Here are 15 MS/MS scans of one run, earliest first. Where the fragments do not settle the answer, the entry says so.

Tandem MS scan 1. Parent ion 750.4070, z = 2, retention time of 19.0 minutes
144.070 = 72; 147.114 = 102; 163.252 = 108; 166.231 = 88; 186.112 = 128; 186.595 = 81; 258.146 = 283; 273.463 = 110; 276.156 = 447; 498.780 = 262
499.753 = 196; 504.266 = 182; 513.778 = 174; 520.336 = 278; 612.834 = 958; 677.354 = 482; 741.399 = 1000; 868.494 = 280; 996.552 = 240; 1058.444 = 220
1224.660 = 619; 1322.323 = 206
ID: LLHRPNHQLDEK (confidence 90%)
Explained intensity: 79% | Measured neutral mass: 1498.799 Da
Explained peaks: {"147.114": "y1+", "276.156": "y2+", "504.266": "y4+", "520.336": "b4+", "868.494": "b7+", "996.552": "b8+", "498.780": "b8++", "1224.660": "b10+", "612.834": "b10++", "677.354": "b11++", "258.146": "y2-H2O+", "741.399": "precursor-H2O++"}

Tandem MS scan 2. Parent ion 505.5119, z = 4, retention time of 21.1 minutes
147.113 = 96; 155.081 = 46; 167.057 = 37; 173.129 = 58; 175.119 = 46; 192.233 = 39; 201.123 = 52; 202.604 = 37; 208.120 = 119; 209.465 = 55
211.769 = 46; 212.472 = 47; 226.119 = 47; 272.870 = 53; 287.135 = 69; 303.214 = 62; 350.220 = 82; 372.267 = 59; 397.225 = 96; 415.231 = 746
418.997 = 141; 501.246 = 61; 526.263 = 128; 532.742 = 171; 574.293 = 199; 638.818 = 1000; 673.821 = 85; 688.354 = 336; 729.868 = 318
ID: LVHTGPQREEEVTQPGNK (confidence 90%)
Explained intensity: 76% | Measured neutral mass: 2018.018 Da
Explained peaks: {"147.113": "y1+", "415.231": "y4+", "208.120": "y4++", "501.246": "y9++", "350.220": "b3+", "574.293": "b10++", "638.818": "b11++", "688.354": "b12++", "526.263": "y5-NH3+", "729.868": "b13-H2O++", "155.081": "internal-GP", "173.129": "internal-VT-CO", "201.123": "internal-VT", "226.119": "internal-PQ"}

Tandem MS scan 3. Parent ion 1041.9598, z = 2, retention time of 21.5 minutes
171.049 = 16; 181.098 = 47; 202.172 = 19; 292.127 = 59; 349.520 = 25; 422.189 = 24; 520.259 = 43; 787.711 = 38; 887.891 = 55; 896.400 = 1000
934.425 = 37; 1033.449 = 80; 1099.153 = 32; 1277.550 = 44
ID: YQPGSSSVQDNREDMNQK (confidence 60%); else something else (confidence 40%)
Measured neutral mass: 2081.905 Da
Explained peaks: {"520.259": "y4+", "1277.550": "y10+", "896.400": "y16++", "292.127": "b2+", "934.425": "b9+", "887.891": "y16-NH3++", "1033.449": "precursor-NH3++"}

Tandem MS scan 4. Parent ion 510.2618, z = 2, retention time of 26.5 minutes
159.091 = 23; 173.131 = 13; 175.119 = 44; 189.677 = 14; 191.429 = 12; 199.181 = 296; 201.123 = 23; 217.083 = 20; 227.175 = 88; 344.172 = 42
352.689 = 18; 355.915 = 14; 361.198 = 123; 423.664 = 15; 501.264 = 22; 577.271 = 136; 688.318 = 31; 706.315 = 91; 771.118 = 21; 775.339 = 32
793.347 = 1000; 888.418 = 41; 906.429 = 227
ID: ILSESEWR (confidence 99%)
Explained intensity: 93% | Measured neutral mass: 1018.509 Da
Explained peaks: {"175.119": "y1+", "361.198": "y2+", "577.271": "y4+", "706.315": "y5+", "793.347": "y6+", "906.429": "y7+", "227.175": "b2+", "344.172": "y2-NH3+", "775.339": "y6-H2O+", "888.418": "y7-H2O+", "199.181": "a2+", "201.123": "internal-LS", "217.083": "internal-SE", "159.091": "imm(W)"}

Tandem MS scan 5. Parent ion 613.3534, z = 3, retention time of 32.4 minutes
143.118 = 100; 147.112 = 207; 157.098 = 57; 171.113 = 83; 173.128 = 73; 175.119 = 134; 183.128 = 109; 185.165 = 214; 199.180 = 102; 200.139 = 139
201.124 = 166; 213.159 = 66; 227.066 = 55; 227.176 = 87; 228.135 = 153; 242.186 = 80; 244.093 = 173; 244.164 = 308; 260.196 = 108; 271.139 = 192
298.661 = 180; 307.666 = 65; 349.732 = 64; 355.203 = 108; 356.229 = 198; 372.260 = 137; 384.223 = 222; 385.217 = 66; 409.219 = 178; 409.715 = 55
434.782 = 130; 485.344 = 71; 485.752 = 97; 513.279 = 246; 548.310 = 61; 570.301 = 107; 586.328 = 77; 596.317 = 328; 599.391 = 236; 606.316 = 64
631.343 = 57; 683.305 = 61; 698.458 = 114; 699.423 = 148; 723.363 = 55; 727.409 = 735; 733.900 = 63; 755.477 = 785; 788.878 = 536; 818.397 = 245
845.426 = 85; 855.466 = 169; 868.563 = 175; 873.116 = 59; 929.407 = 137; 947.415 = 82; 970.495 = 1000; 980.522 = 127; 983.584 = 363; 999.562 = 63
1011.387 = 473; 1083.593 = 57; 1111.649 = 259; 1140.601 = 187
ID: RVEQTLQDLGVNLKPK (confidence 99%)
Explained intensity: 67% | Measured neutral mass: 1837.038 Da
Explained peaks: {"147.112": "y1+", "244.164": "y2+", "372.260": "y3+", "485.344": "y4+", "599.391": "y5+", "698.458": "y6+", "349.732": "y6++", "755.477": "y7+", "868.563": "y8+", "434.782": "y8++", "983.584": "y9+", "1111.649": "y10+", "385.217": "b3+", "513.279": "b4+", "307.666": "b5++", "727.409": "b6+", "855.466": "b7+", "970.495": "b8+", "485.752": "b8++", "1083.593": "b9+", "1140.601": "b10+", "733.900": "b13++", "596.317": "b5-H2O+", "298.661": "b5-H2O++", "355.203": "b6-H2O++", "143.118": "internal-LG-CO", "157.098": "internal-GV", "171.113": "internal-LG", "200.139": "internal-NL-CO", "228.135": "internal-NL", "242.186": "internal-LK", "244.093": "internal-QD", "271.139": "internal-GVN", "356.229": "internal-NLK", "384.223": "internal-LGVN"}

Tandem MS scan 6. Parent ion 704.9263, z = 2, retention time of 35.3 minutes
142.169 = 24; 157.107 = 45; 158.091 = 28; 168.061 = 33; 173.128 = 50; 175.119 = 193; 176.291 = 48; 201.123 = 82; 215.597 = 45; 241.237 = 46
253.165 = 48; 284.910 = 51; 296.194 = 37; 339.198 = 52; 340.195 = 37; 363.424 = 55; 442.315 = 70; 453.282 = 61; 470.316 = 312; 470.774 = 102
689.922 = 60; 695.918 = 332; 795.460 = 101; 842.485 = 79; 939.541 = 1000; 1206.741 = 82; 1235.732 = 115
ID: ISLRPPMLQVVR (confidence 90%)
Explained intensity: 75% | Measured neutral mass: 1407.838 Da
Explained peaks: {"175.119": "y1+", "842.485": "y7+", "939.541": "y8+", "201.123": "b2+", "470.316": "b4+", "795.460": "b7+", "157.107": "y1-H2O+", "158.091": "y1-NH3+", "296.194": "b3-H2O+", "453.282": "b4-NH3+", "173.128": "a2+", "442.315": "a4+", "695.918": "precursor-H2O++"}

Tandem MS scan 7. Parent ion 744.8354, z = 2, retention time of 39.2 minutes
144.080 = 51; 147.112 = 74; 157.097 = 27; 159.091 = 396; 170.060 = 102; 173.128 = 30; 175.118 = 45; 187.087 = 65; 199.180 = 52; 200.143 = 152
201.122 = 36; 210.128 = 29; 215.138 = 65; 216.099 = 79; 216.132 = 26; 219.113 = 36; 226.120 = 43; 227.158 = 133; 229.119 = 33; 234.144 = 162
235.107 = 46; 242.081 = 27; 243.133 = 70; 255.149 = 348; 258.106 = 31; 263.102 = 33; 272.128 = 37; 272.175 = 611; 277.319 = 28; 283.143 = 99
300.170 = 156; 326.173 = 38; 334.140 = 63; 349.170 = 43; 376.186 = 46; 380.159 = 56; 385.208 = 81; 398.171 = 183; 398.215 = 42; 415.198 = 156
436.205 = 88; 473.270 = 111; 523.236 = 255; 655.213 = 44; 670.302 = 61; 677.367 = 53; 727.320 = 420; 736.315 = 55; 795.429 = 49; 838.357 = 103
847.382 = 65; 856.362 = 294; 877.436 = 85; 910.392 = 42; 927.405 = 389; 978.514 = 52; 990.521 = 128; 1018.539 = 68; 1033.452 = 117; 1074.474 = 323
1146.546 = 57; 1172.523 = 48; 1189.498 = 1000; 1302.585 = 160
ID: WLDFAEGFSSDSK (confidence 99%)
Explained intensity: 65% | Measured neutral mass: 1487.656 Da
Explained peaks: {"147.112": "y1+", "234.144": "y2+", "349.170": "y3+", "436.205": "y4+", "523.236": "y5+", "670.302": "y6+", "727.320": "y7+", "856.362": "y8+", "927.405": "y9+", "1074.474": "y10+", "1189.498": "y11+", "1302.585": "y12+", "300.170": "b2+", "415.198": "b3+", "216.132": "y2-H2O+", "838.357": "y8-H2O+", "272.175": "a2+", "736.315": "precursor-NH3++", "201.122": "internal-LD-CO", "219.113": "internal-FA", "229.119": "internal-LD", "235.107": "internal-FS", "258.106": "internal-AEG", "263.102": "internal-DF", "334.140": "internal-DFA", "376.186": "internal-LDF", "159.091": "imm(W)"}

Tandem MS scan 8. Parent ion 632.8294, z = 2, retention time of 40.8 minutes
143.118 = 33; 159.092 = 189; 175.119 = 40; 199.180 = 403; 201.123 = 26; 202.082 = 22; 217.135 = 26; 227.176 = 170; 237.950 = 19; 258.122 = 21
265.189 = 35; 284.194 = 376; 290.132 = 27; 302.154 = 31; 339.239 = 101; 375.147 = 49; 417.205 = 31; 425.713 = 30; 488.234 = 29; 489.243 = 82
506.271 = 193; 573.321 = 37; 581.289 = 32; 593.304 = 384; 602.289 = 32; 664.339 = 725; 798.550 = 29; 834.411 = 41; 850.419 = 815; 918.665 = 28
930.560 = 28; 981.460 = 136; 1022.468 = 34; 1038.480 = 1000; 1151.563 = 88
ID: LLGMWASPFSR (confidence 99%)
Explained intensity: 89% | Measured neutral mass: 1263.644 Da
Explained peaks: {"175.119": "y1+", "506.271": "y4+", "593.304": "y5+", "664.339": "y6+", "850.419": "y7+", "425.713": "y7++", "981.460": "y8+", "1038.480": "y9+", "1151.563": "y10+", "227.176": "b2+", "284.194": "b3+", "489.243": "y4-NH3+", "199.180": "a2+", "258.122": "internal-WA", "302.154": "internal-LGM", "375.147": "internal-GMW", "488.234": "internal-LGMW", "159.092": "imm(W)"}

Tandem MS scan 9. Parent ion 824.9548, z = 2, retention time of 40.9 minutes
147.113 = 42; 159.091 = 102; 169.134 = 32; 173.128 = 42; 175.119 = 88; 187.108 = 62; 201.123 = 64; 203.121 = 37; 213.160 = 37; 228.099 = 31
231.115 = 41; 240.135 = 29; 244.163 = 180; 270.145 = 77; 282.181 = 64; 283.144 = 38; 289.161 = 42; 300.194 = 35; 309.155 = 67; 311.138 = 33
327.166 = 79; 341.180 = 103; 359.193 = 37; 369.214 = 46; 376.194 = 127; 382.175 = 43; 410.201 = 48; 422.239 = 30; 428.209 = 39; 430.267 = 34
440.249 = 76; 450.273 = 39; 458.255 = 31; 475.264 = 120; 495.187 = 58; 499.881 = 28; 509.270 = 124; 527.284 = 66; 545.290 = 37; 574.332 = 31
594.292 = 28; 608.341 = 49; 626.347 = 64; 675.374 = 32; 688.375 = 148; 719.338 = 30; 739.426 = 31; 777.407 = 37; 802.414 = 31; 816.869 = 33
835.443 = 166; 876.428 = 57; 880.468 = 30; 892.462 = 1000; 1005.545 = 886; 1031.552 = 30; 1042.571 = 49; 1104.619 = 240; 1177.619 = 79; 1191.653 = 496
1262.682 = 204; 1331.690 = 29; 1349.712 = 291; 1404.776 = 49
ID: VSLSASVLGFNVVSNR (confidence 99%)
Explained intensity: 72% | Measured neutral mass: 1647.895 Da
Explained peaks: {"175.119": "y1+", "289.161": "y2+", "376.194": "y3+", "475.264": "y4+", "574.332": "y5+", "688.375": "y6+", "835.443": "y7+", "892.462": "y8+", "1005.545": "y9+", "1104.619": "y10+", "1191.653": "y11+", "1262.682": "y12+", "1349.712": "y13+", "675.374": "y13++", "187.108": "b2+", "300.194": "b3+", "458.255": "b5+", "545.290": "b6+", "1331.690": "y13-H2O+", "282.181": "b3-H2O+", "369.214": "b4-H2O+", "440.249": "b5-H2O+", "527.284": "b6-H2O+", "626.347": "b7-H2O+", "739.426": "b8-H2O+", "430.267": "a5+", "173.128": "internal-SL-CO", "201.123": "internal-SL", "213.160": "internal-VL", "359.193": "internal-SLSA"}

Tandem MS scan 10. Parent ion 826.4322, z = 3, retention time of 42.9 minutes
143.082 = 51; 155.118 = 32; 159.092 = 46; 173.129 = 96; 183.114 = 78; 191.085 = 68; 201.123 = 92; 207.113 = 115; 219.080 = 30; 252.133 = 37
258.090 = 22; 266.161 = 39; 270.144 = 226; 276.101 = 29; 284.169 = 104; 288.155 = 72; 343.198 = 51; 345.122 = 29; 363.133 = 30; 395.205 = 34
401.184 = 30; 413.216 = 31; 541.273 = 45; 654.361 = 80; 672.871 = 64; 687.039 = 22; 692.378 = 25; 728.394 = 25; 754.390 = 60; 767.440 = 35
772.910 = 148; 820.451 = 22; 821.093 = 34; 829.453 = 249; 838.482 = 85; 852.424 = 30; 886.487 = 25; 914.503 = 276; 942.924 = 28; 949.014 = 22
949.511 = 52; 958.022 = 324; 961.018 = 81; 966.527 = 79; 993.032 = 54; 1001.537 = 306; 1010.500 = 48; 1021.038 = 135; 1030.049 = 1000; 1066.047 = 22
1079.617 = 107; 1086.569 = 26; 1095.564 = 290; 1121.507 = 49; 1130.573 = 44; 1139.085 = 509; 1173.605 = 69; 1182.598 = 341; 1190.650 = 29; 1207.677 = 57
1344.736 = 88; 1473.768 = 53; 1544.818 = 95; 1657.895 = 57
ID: LSSMGSSGILAEHQLQALLQEHK (confidence 99%)
Explained intensity: 89% | Measured neutral mass: 2476.275 Da
Explained peaks: {"284.169": "y2+", "413.216": "y3+", "207.113": "y3++", "541.273": "y4+", "654.361": "y5+", "767.440": "y6+", "838.482": "y7+", "966.527": "y8+", "1079.617": "y9+", "1207.677": "y10+", "1344.736": "y11+", "672.871": "y11++", "1473.768": "y12+", "1544.818": "y13+", "772.910": "y13++", "1657.895": "y14+", "829.453": "y14++", "914.503": "y16++", "958.022": "y17++", "1001.537": "y18++", "1030.049": "y19++", "1095.564": "y20++", "1139.085": "y21++", "1182.598": "y22++", "201.123": "b2+", "288.155": "b3+", "266.161": "y2-H2O+", "395.205": "y3-H2O+", "949.511": "y8-NH3+", "1190.650": "y10-NH3+", "728.394": "y12-H2O++", "949.014": "y17-H2O++", "993.032": "y18-NH3++", "1021.038": "y19-H2O++", "1086.569": "y20-H2O++", "1130.573": "y21-NH3++", "1173.605": "y22-H2O++", "183.114": "b2-H2O+", "270.144": "b3-H2O+", "401.184": "b4-H2O+", "173.129": "a2+", "191.085": "internal-SM-CO", "219.080": "internal-SM", "258.090": "internal-SMG-H2O", "276.101": "internal-SMG", "363.133": "internal-SSMG"}

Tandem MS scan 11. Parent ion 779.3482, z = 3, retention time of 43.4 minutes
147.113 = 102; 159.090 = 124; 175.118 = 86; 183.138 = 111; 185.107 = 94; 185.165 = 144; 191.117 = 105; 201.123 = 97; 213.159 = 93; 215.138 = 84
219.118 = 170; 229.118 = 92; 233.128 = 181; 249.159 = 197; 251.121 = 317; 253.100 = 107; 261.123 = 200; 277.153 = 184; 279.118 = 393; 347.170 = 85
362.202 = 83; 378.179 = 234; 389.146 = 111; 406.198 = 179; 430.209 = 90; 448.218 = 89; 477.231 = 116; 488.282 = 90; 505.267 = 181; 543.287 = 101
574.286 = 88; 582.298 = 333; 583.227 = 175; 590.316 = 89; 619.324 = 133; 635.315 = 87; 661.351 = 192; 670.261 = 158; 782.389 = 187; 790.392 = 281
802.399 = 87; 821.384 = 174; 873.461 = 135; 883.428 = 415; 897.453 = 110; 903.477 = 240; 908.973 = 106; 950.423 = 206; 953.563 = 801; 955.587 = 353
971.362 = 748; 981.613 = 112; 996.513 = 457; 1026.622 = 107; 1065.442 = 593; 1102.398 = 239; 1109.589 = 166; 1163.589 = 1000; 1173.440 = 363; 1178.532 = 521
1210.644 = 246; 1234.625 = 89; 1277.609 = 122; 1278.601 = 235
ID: HDAMQSWDMAPYIEAIDSQK (confidence 99%)
Explained intensity: 35% | Measured neutral mass: 2335.023 Da
Explained peaks: {"147.113": "y1+", "362.202": "y3+", "477.231": "y4+", "590.316": "y5+", "661.351": "y6+", "790.392": "y7+", "903.477": "y8+", "1163.589": "y10+", "582.298": "y10++", "1234.625": "y11+", "583.227": "b5+", "670.261": "b6+", "971.362": "b8+", "1102.398": "b9+", "1173.440": "b10+", "389.146": "internal-SWD", "406.198": "internal-YIE", "574.286": "internal-PYIEA", "159.090": "imm(W)"}
Probably co-isolated: AFQTLLTYMGNVAK (2+), giving b3+ 347.170, b4+ 448.218, y5+ 488.282, y6+ 619.324, y7+ 782.389, y8+ 883.428, y9+ 996.513, y11+ 1210.644

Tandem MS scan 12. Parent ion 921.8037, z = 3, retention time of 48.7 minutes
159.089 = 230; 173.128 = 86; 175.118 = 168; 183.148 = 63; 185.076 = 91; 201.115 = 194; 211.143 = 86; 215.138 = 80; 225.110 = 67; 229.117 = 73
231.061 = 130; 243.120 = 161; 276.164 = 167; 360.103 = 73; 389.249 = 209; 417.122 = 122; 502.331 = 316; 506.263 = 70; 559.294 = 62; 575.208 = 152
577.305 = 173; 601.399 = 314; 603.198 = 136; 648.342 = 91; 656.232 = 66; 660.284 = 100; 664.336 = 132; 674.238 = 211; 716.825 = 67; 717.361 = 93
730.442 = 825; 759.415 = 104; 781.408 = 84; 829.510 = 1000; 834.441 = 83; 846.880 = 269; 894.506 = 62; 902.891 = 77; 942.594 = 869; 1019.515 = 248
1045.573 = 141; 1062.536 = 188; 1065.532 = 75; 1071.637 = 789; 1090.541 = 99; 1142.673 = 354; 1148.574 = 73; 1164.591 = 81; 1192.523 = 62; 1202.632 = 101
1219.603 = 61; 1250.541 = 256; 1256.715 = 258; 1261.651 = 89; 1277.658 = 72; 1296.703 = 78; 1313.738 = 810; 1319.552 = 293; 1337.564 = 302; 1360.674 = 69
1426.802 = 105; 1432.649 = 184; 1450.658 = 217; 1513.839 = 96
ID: DDEGWAPLHSAASIGNAELVEVLLTR (confidence 99%)
Explained intensity: 80% | Measured neutral mass: 2762.389 Da
Explained peaks: {"175.118": "y1+", "276.164": "y2+", "389.249": "y3+", "502.331": "y4+", "601.399": "y5+", "730.442": "y6+", "829.510": "y7+", "942.594": "y8+", "1071.637": "y9+", "1142.673": "y10+", "1256.715": "y11+", "1313.738": "y12+", "1426.802": "y13+", "1513.839": "y14+", "1045.573": "y20++", "1202.632": "y23++", "231.061": "b2+", "360.103": "b3+", "417.122": "b4+", "603.198": "b5+", "674.238": "b6+", "1250.541": "b12+", "1337.564": "b13+", "1450.658": "b14+", "846.880": "b17++", "1296.703": "y12-NH3+", "656.232": "b6-H2O+", "1319.552": "b13-H2O+", "660.284": "b13-H2O++", "1432.649": "b14-H2O+", "716.825": "b14-H2O++", "902.891": "b18-NH3++", "575.208": "a5+", "183.148": "internal-PL-CO", "211.143": "internal-PL", "215.138": "internal-LT", "229.117": "internal-VE", "577.305": "internal-PLHSAA", "159.089": "imm(W)"}

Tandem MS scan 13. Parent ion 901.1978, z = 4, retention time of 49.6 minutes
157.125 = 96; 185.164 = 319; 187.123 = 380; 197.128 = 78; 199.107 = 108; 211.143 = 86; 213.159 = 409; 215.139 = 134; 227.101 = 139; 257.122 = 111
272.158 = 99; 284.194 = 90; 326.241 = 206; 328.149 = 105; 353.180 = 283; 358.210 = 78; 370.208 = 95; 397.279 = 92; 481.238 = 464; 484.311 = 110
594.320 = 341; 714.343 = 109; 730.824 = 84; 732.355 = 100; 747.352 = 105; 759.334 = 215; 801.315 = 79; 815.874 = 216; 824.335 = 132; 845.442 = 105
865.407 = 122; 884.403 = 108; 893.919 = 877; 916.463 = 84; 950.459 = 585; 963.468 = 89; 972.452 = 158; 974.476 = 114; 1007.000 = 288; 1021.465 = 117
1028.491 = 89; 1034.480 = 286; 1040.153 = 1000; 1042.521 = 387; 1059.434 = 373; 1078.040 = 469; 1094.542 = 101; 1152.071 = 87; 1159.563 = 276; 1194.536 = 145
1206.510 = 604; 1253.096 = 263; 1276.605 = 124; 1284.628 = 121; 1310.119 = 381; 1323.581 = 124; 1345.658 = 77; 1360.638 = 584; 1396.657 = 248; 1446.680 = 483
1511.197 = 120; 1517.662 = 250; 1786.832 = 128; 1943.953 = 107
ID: LVLASPETATDADYAAILGVIGHEYFHNWTGNR (confidence 99%)
Explained intensity: 61% | Measured neutral mass: 3600.762 Da
Explained peaks: {"747.352": "y6+", "884.403": "y7+", "1194.536": "y9+", "1323.581": "y10+", "730.824": "y11++", "1517.662": "y12+", "759.334": "y12++", "815.874": "y13++", "865.407": "y14++", "1786.832": "y15+", "893.919": "y15++", "950.459": "y16++", "1007.000": "y17++", "1042.521": "y18++", "1078.040": "y19++", "1159.563": "y20++", "1310.119": "y23++", "1360.638": "y24++", "1446.680": "y26++", "1511.197": "y27++", "1040.153": "y28+++", "213.159": "b2+", "326.241": "b3+", "397.279": "b4+", "484.311": "b5+", "1284.628": "b13+", "185.164": "a2+", "199.107": "internal-PE-CO", "227.101": "internal-PE", "272.158": "internal-LAS", "284.194": "internal-VLA", "328.149": "internal-PET"}
Probably co-isolated: SGTIMELLAEDGKPVSVDTPLFVIAP (3+), giving b7+ 732.355, b8+ 845.442, b13+ 1345.658, b19+ 1943.953

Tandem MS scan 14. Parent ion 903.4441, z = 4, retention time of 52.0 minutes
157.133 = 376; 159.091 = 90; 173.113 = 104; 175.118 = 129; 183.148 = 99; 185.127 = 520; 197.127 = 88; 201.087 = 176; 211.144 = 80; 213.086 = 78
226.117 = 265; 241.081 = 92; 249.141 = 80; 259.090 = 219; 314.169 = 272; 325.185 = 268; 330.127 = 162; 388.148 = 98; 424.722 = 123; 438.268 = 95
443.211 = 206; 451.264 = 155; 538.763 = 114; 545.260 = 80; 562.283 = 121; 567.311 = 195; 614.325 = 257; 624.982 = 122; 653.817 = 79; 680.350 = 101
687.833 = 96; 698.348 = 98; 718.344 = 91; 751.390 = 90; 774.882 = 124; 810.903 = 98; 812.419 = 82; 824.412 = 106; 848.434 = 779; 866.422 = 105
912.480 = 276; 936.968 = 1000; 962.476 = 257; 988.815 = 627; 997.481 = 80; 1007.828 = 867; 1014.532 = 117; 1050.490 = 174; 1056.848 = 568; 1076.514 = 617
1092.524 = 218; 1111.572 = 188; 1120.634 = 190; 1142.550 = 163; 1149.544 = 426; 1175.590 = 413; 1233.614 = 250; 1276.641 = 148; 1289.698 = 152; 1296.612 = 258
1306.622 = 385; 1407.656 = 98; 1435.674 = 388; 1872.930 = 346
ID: LAEEFGPEWAMQHIVPQVLEMVNNPHYLYR (confidence 99%)
Explained intensity: 75% | Measured neutral mass: 3609.747 Da
Explained peaks: {"175.118": "y1+", "451.264": "y3+", "614.325": "y4+", "751.390": "y5+", "848.434": "y6+", "424.722": "y6++", "962.476": "y7+", "1076.514": "y8+", "538.763": "y8++", "1175.590": "y9+", "1306.622": "y10+", "653.817": "y10++", "1435.674": "y11+", "718.344": "y11++", "774.882": "y12++", "824.412": "y13++", "1872.930": "y15+", "936.968": "y15++", "624.982": "y15+++", "1111.572": "y18++", "1276.641": "y21++", "988.815": "y24+++", "1007.828": "y25+++", "1056.848": "y26+++", "185.127": "b2+", "314.169": "b3+", "443.211": "b4+", "157.133": "a2+", "197.127": "internal-VP", "201.087": "internal-AE", "226.117": "internal-PQ", "241.081": "internal-EE-H2O", "259.090": "internal-EE", "325.185": "internal-VPQ", "330.127": "internal-AEE", "438.268": "internal-IVPQ", "567.311": "internal-PQVLE", "698.348": "internal-PQVLEM", "159.091": "imm(W)"}

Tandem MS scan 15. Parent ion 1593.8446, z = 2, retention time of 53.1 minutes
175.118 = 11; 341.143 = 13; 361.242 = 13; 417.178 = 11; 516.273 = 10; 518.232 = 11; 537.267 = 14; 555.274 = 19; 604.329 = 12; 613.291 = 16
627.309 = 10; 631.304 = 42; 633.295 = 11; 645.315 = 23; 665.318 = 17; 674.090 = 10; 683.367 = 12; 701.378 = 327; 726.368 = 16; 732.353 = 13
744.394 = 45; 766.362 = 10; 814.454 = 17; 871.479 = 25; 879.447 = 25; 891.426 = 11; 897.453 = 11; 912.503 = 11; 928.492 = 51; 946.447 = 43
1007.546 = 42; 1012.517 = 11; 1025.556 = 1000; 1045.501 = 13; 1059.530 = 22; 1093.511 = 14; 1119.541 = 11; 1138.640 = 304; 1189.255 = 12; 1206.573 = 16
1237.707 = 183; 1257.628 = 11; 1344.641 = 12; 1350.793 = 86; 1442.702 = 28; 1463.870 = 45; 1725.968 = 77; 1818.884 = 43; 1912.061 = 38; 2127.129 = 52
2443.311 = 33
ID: MVADTLLSDITDSVFDLIVLPGGLPGGETLK (confidence 99%)
Explained intensity: 87% | Measured neutral mass: 3185.675 Da
Explained peaks: {"361.242": "y3+", "604.329": "y6+", "701.378": "y7+", "814.454": "y8+", "871.479": "y9+", "928.492": "y10+", "1025.556": "y11+", "1138.640": "y12+", "1237.707": "y13+", "1350.793": "y14+", "1463.870": "y15+", "1725.968": "y17+", "1912.061": "y19+", "2443.311": "y24+", "417.178": "b4+", "518.232": "b5+", "631.304": "b6+", "744.394": "b7+", "946.447": "b9+", "1059.530": "b10+", "683.367": "y7-H2O+", "1007.546": "y11-H2O+", "613.291": "b6-H2O+", "1344.641": "b13-H2O+", "1818.884": "b17-H2O+", "341.143": "internal-PGGE", "555.274": "internal-PGGETL"}

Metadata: The biological material was derived from Arabidopsis thaliana. Sample details: strain: PSB-D; material: cell suspension culture. Peptides were generated by digestion with trypsin. Measured on Q Exactive.